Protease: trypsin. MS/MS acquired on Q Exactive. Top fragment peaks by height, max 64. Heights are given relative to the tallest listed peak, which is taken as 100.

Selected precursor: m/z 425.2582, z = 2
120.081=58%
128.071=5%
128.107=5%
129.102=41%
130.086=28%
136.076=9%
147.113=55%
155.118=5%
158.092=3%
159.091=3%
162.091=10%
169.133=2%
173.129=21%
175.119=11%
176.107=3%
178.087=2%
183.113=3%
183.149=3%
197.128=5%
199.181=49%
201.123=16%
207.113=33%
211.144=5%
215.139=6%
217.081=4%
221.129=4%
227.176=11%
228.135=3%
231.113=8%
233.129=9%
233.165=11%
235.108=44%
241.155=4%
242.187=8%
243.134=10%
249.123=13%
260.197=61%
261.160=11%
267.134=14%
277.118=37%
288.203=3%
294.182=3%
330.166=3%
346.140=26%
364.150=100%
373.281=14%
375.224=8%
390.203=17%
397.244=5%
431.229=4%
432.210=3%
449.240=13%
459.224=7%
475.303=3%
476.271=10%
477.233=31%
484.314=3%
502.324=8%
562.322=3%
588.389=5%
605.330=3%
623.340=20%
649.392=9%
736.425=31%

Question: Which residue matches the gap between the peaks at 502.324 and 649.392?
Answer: Here the gap is 147.068, a match for phenylalanine (F) with its residue mass of 147.068.

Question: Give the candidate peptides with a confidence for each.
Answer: ISFELIK, probability 0.95

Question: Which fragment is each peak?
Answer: 147.113 y1, 260.197 y2, 373.281 y3, 502.324 y4, 649.392 y5, 736.425 y6, 201.123 b2, 477.233 b4, 129.102 y1-H2O, 130.086 y1-NH3, 242.187 y2-H2O, 484.314 y4-H2O, 183.113 b2-H2O, 459.224 b4-H2O, 173.129 a2, 449.240 a4, 346.140 int SFE-H2O, 364.150 int SFE, 390.203 int FEL, 120.081 Imm-F

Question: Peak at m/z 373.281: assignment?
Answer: For m/z 373.281, the assignment is y3: the last 3 residues (LIK), charge 1+.